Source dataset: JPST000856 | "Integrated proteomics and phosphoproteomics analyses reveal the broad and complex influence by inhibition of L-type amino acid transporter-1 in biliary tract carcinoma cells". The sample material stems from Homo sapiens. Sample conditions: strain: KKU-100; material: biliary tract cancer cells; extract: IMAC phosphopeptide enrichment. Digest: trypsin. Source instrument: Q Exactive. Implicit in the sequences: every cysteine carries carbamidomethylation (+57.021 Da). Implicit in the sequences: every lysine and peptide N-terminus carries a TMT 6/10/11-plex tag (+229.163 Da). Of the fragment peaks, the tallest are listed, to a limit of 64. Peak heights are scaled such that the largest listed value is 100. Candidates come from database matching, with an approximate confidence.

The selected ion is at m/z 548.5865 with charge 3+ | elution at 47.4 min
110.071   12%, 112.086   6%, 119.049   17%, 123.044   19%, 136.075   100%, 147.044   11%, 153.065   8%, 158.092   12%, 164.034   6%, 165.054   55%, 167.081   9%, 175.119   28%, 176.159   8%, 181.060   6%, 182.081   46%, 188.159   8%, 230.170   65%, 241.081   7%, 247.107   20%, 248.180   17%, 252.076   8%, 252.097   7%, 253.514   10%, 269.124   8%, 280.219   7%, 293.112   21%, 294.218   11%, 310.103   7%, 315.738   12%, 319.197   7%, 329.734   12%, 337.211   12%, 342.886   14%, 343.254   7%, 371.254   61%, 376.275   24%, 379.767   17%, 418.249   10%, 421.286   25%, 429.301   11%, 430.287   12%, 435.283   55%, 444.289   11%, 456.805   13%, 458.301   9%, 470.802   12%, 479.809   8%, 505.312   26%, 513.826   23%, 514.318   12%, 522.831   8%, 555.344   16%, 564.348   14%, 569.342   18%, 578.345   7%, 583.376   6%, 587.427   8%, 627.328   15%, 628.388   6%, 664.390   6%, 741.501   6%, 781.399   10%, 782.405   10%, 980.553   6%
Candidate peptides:
1. KAT(+79.97)QAS(+79.97)QEY, strong
PTMs: phosphorylation on T3 and phosphorylation on S6 | Molecular formula: C59[13C]8H110N14[15N]2O27P2 | Theoretical neutral mass: 1642.7411 Da | Precursor error: -2.1 ppm | Intensity explained: 37% | Backbone bonds with an ion: 3 of 8 | From protein: Histone H2AX (H2AX, P16104) | Protein positions: 135-143 | Organism: Homo sapiens | Residues whose order the peaks leave open: T3-E8
Peak assignments: 136.075 -> Y immonium; 182.081 -> y1; 230.170 -> cleaved tag; 293.112 -> y2-H2O; 294.218 -> b1++; 329.734 -> b2++; 371.254 -> b3-H3PO4++; 435.283 -> b4-H3PO4++; 470.802 -> b5-H3PO4++; 587.427 -> b1; 741.501 -> b3-H3PO4